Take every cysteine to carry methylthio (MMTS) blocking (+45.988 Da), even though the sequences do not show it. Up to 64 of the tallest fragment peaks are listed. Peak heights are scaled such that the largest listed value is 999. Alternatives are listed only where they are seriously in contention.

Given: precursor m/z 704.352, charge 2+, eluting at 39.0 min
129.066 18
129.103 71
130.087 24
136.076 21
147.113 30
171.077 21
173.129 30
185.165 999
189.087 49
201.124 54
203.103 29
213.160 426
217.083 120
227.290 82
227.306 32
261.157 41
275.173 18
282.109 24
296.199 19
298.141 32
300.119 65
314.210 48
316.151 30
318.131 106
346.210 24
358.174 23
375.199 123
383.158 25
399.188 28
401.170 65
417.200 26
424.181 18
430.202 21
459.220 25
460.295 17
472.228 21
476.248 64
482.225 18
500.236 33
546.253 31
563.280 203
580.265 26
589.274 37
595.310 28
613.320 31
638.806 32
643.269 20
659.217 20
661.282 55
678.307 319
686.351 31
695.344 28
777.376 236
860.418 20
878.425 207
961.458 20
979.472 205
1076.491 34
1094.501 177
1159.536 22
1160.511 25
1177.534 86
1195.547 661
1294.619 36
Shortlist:
1) LVTDTTVDSTNNK: 99%
Modified residues: none
Formula: C57H98N16O25
Explained intensity: 88%
Backbone bonds with an ion: 12 of 12
Neutral mass: 1406.689 Da
Order not fixed by the main ion series: none
Annotated peaks:
129.066 18 unassigned
129.103 71 y1-H2O
130.087 24 y1-NH3
136.076 21 unassigned
147.113 30 y1
171.077 21 ST-H2O internal
173.129 30 VT-CO internal
185.165 999 a2
189.087 49 ST internal
201.124 54 VT internal
203.103 29 TT internal
213.160 426 b2
217.083 120 TD internal
227.290 82 unassigned
227.306 32 unassigned
261.157 41 y2
275.173 18 unassigned
282.109 24 unassigned
296.199 19 b3-H2O
298.141 32 VTD-H2O internal
300.119 65 TDT-H2O internal
314.210 48 b3
316.151 30 VTD internal
318.131 106 TDT internal
346.210 24 unassigned
358.174 23 y3-NH3
375.199 123 y3
383.158 25 unassigned
399.188 28 unassigned
401.170 65 unassigned
417.200 26 VTDT internal
424.181 18 unassigned
430.202 21 unassigned
459.220 25 y4-NH3
460.295 17 unassigned
472.228 21 unassigned
476.248 64 y4
482.225 18 unassigned
500.236 33 unassigned
546.253 31 y5-NH3
563.280 203 y5
580.265 26 unassigned
589.274 37 y11-H2O(2+)
595.310 28 unassigned
613.320 31 b6-H2O
638.806 32 y12-H2O(2+)
643.269 20 unassigned
659.217 20 unassigned
661.282 55 y6-NH3
678.307 319 y6
686.351 31 unassigned
695.344 28 precursor-H2O(2+)
777.376 236 y7
860.418 20 y8-H2O
878.425 207 y8
961.458 20 y9-H2O
979.472 205 y9
1076.491 34 y10-H2O
1094.501 177 y10
1159.536 22 unassigned
1160.511 25 unassigned
1177.534 86 y11-H2O
1195.547 661 y11
1294.619 36 y12

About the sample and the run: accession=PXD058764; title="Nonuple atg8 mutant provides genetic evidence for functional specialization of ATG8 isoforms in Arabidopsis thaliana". The sample was sourced from Arabidopsis thaliana. Experimental condition: strain: Col-0; material: seedlings, 7-day-old; extract: streptavidin pull-down of biotinylated proteins, on-bead trypsin digest. The peptides come from proteins digested with trypsin. Instrument: Orbitrap Exploris 480; fragmentation: HCD.